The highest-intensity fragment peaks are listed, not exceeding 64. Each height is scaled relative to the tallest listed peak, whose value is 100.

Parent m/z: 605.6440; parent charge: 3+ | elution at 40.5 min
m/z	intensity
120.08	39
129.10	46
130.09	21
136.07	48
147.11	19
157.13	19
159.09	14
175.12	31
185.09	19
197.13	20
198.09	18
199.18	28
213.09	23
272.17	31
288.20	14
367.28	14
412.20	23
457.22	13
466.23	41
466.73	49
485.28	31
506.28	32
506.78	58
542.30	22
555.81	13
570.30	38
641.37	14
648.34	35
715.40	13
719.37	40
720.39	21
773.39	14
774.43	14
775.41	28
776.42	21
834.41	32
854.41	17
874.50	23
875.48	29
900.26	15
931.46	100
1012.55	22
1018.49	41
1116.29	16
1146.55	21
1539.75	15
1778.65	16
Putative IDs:
#1 VGGGWLVQSPDAYNVPR | 99%
Modified residues: none
Elemental formula: C82H123N23O24
Precursor mass error: -0.5 ppm
Explained intensity: 55%
Bond coverage: 11 of 16
Precursor neutral mass: 1813.910 Da
Stretches of unproven order: V1-W5, N14-V15
Peak annotations: 931.46 -> y8, 466.73 -> y8 2+ 13C, 136.07 -> immonium Y, 129.10 -> a2, 466.23 -> y8 2+, 1018.49 -> y9, 719.37 -> y6, 570.30 -> b6, 648.34 -> y5, 834.41 -> y7, 485.28 -> y4, 272.17 -> y2, 175.12 -> y1, 213.09 -> internal PD, 542.30 -> a6, 1146.55 -> y10, 197.13 -> internal VP, 185.09 -> internal SP, 159.09 -> immonium W, 457.22 -> b5

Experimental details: Proteins were digested with trypsin. Spectra from Orbitrap Exploris 480, fragmentation method HCD.